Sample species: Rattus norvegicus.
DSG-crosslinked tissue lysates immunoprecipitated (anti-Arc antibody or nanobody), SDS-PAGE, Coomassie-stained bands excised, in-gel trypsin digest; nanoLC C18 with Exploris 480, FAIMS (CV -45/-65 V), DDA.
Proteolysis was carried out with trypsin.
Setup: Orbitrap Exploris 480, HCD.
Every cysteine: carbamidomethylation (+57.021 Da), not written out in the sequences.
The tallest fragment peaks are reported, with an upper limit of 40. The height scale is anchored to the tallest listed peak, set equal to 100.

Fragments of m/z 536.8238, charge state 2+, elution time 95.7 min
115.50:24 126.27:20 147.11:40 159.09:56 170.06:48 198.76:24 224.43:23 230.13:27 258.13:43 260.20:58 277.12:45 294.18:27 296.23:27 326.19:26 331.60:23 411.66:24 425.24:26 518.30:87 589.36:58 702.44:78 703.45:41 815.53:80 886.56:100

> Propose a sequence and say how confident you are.
WAIISELLK
Conf.: high

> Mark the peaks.
y1 147.11
W immonium 159.09
a2 230.13
b2 258.13
y2 260.20
y5 589.36
y6 702.44
y7 815.53
y8 886.56

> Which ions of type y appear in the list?
y1, y2, y5, y6, y7 and y8.